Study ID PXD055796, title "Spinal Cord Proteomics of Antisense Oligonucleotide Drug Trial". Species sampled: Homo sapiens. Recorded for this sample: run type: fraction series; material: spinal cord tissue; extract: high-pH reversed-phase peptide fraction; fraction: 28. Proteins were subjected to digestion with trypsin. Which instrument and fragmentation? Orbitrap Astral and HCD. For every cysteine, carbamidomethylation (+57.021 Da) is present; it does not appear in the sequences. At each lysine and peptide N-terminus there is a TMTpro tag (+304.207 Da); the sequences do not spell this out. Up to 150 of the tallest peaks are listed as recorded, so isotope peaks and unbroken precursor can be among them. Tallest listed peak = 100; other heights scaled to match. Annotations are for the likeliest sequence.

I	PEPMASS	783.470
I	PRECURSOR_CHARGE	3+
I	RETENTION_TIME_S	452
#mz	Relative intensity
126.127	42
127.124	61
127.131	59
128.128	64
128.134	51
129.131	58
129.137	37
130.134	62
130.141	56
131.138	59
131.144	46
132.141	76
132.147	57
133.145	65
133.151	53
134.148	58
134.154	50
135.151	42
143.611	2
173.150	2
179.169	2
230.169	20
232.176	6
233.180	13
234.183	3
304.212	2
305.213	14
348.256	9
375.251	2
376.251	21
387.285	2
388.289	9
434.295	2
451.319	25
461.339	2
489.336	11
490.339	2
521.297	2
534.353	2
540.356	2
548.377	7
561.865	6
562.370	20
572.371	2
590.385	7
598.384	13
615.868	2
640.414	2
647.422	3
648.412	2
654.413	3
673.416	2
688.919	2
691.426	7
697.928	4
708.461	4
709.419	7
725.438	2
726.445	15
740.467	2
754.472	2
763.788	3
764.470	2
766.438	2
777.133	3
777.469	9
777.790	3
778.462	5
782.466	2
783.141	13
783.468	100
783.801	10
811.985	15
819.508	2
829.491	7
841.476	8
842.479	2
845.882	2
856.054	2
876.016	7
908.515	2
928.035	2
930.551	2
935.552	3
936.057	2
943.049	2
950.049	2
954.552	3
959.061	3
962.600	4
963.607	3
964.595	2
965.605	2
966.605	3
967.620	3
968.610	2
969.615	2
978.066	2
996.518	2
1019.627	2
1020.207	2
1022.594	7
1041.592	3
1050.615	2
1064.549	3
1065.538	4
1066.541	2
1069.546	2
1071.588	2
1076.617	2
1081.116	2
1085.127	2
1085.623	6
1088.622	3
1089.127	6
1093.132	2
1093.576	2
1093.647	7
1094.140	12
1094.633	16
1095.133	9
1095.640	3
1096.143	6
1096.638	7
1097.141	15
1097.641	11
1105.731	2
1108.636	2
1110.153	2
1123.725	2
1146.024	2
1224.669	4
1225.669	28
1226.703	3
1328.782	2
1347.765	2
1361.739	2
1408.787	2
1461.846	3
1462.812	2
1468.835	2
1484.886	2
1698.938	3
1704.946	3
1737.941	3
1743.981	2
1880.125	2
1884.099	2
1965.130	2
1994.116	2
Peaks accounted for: [(126.127, "reporter"), (127.124, "reporter"), (127.131, "reporter"), (128.128, "reporter"), (128.134, "reporter"), (129.131, "reporter"), (129.137, "reporter"), (130.134, "reporter"), (130.141, "reporter"), (131.138, "reporter"), (131.144, "reporter"), (132.141, "reporter"), (132.147, "reporter"), (133.145, "reporter"), (133.151, "reporter"), (134.148, "reporter"), (134.154, "reporter"), (135.151, "reporter"), (305.213, "intact tag"), (348.256, "a1"), (376.251, "b1"), (434.295, "y1-NH3"), (451.319, "y1"), (461.339, "a2"), (489.336, "b2"), (490.339, "b2+i"), (521.297, "y6^2"), (534.353, "int(TK)"), (562.370, "b5^2"), (572.371, "b3-H2O"), (590.385, "b3"), (598.384, "y2"), (654.413, "b7^2"), (673.416, "b4-H2O"), (688.919, "b8-H2O^2"), (691.426, "b4"), (697.928, "b8^2"), (709.419, "y3-NH3"), (726.445, "y3"), (754.472, "b9^2"), (777.469, "precursor-H2O^3"), (777.790, "precursor-NH3^3"), (783.468, "precursor^3"), (783.801, "precursor^3+i"), (811.985, "b10^2"), (829.491, "y9^2"), (841.476, "y4"), (842.479, "y4+i"), (876.016, "b11^2"), (930.551, "y11^2"), (954.552, "y5"), (978.066, "y12-H2O^2"), (1041.592, "y6"), (1105.731, "b5-H2O"), (1123.725, "b5"), (1225.669, "y8")]
Ranked matches:
1. ALTTKPSSLDQFK 99%
Theoretical neutral mass: 2347.3933 Da | Share of listed intensity explained: 80% | Bonds covered: 11 of 12 | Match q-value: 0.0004 | Protein: Engulfment and cell motility protein 1 (ELMO1, Q92556) | Location: 491-503 | Protein's organism: Homo sapiens